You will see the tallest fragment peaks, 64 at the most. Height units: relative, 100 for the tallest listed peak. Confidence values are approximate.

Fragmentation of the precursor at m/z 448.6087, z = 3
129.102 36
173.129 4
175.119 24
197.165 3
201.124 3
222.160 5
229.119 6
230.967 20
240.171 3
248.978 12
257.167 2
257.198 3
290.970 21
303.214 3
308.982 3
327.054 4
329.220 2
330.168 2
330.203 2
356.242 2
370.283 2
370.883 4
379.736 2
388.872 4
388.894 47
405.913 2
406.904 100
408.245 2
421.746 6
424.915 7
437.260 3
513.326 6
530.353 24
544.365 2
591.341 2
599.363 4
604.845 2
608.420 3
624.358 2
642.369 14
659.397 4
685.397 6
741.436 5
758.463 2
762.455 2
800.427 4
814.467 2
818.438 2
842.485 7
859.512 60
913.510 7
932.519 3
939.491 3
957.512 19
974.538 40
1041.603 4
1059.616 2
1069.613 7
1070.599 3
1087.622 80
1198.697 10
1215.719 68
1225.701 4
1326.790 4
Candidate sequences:
1. KKIDTVEARKR - near certain
Formula: C57H106N20O17
Calculated mass: 1342.8045 Da
Cleavage: one end was not made by the enzyme
Residues whose order the peaks leave open: A8-R9
Matched peaks: 175.119 [y1], 303.214 [y2], 530.353 [y4], 659.397 [y5], 330.203 [y5^2+], 758.463 [y6], 379.736 [y6^2+], 859.512 [y7], 974.538 [y8], 1087.622 [y9], 1215.719 [y10], 405.913 [y10^3+], 257.198 [b2], 129.102 [b2^2+], 370.283 [b3], 814.467 [b7], 1041.603 [b9], 513.326 [y4-NH3], 257.167 [y4-NH3^2+], 642.369 [y5-NH3], 741.436 [y6-NH3], 842.485 [y7-NH3], 421.746 [y7-NH3^2+], 957.512 [y8-NH3], 1069.613 [y9-H2O], 1070.599 [y9-NH3], 1198.697 [y10-NH3], 599.363 [y10-H2O^2+], 240.171 [b2-NH3], 173.129 [int TV-CO], 201.124 [int TV], 229.119 [int ID], 330.168 [int IDT], 356.242 [int ARK]

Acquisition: The sample analysed here came from Caenorhabditis elegans. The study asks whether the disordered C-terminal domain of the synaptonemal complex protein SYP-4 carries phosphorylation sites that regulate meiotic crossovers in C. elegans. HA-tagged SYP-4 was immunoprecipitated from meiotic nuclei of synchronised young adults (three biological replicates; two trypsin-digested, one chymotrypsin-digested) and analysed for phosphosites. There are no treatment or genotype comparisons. Sample conditions: strain: syp-4::ha(ie29); gfp::cosa-1(meIs8); genotype: HA-tagged SYP-4, GFP-tagged COSA-1; material: meiotic nuclei from germline; time: young adult (48 hours after L1); medium: peptone-enriched nematode growth medium with E. coli OP50; treatment: bait: anti-HA antibody (SYP-4::HA); extract: anti-HA immunoprecipitation, in-gel digestion. The proteins had been digested by chymotrypsin.